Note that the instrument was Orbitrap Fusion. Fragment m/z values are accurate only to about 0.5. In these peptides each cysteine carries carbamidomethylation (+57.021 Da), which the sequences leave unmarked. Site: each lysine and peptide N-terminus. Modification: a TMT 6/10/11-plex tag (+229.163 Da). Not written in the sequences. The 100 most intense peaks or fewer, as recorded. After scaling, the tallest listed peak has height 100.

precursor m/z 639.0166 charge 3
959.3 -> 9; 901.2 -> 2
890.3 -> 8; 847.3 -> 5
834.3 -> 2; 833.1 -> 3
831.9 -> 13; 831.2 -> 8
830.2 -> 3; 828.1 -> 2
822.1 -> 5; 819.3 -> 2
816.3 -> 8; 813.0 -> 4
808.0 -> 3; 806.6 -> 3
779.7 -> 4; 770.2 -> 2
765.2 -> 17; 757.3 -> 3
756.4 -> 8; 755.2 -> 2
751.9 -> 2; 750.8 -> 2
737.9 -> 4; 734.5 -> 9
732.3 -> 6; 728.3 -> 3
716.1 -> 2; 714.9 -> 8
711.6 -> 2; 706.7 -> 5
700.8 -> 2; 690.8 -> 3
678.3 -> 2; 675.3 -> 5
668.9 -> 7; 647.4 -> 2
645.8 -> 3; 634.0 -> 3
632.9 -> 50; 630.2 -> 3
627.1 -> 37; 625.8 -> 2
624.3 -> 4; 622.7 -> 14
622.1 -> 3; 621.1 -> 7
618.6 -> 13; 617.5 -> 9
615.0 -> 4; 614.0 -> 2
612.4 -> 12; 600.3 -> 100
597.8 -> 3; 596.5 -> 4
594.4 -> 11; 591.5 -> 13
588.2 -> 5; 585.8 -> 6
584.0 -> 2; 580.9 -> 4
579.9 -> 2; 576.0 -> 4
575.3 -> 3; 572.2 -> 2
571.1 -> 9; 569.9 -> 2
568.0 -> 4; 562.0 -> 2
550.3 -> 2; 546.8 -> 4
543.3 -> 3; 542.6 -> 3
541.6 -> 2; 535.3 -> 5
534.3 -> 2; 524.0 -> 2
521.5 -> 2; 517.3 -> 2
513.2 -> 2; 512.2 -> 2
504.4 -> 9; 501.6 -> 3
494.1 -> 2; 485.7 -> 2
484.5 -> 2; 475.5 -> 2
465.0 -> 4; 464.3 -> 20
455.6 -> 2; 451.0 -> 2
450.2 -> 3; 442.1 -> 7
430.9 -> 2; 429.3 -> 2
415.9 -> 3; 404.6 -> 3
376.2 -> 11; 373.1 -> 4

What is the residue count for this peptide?
Length: 16 residues.

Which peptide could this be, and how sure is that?
IVFRLS[+79.9663]GTGSAGATIR, 95%

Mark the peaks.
{"632.9": "p-H2O+++", "464.3": "b6-H3PO4++", "890.3": "y10", "822.1": "b15-H3PO4++", "675.3": "y7", "543.3": "b8-H3PO4++", "517.3": "y5"}

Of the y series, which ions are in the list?
y5, y7 and y10.